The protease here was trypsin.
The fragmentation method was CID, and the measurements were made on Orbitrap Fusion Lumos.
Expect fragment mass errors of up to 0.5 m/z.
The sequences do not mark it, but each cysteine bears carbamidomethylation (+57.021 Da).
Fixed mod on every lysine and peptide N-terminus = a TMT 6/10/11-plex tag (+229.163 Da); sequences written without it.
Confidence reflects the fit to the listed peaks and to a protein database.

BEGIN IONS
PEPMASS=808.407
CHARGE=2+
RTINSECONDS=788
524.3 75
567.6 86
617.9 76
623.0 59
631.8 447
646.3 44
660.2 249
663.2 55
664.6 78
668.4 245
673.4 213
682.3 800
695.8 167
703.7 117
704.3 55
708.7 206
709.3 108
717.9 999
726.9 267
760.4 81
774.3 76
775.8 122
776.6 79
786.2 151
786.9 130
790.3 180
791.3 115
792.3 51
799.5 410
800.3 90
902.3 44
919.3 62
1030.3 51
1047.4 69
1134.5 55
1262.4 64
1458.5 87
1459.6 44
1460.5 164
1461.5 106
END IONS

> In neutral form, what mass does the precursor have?
Mass (neutral) 1614.799 Da, computed as (m/z − 1.00728) × 2.

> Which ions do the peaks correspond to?
524.3 is b7(2+) | 631.8 is b9(2+) | 646.3 is b4-17 | 663.2 is b4 | 682.3 is b10(2+) | 717.9 is b11(2+) | 774.3 is b5-17 | 799.5 is p-18(2+) | 800.3 is p-17(2+) | 902.3 is b6-17 | 919.3 is b6 | 1030.3 is b7-17 | 1047.4 is b7 | 1134.5 is b8 | 1262.4 is b9

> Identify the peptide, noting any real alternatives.
GGYRQQQSQTAY
How sure: 99%

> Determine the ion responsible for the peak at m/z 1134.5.
What appears at m/z 1134.5 is b8, namely the first 8 residues (GGYRQQQS), charge 1+.

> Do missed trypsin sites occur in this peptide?
1, on the C-terminal side of R4.